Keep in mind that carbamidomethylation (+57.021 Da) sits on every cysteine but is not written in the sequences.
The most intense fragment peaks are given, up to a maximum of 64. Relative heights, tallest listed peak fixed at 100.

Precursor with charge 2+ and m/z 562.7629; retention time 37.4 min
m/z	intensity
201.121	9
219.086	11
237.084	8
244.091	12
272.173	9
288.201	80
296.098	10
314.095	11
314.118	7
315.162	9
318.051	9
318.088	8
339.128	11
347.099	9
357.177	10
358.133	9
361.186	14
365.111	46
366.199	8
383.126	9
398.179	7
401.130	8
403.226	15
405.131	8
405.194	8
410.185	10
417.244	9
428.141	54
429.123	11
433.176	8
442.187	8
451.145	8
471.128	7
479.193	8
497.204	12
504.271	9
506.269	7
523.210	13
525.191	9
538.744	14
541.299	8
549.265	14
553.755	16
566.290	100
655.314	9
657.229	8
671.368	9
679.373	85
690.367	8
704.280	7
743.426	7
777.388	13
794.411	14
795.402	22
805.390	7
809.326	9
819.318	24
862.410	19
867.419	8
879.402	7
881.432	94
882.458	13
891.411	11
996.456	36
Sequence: QDSDIYDLR
Confidence: very strong
Alternative assignments: none
Modifications: none
Monoisotopic mass: 1123.5146 Da
Matched intensity: 52%
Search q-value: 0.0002
Residues the ladder does not order: S3-D4, L8-R9
Labelled peaks: b(2) (244.09); y(2) (288.20); b(3)-NH3 (314.10); y(3) (403.23); b(4)-H2O (428.14); b(4)-NH3 (429.12); y(4)-NH3 (549.27); parent-H2O^2 (553.76); y(4) (566.29); y(5) (679.37); b(6)-H2O (704.28); b(7)-H2O (819.32); y(7) (881.43); y(8) (996.46)

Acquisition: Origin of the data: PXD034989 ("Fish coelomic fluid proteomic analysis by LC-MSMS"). Protein cleavage by trypsin. The instrument used was timsTOF Pro.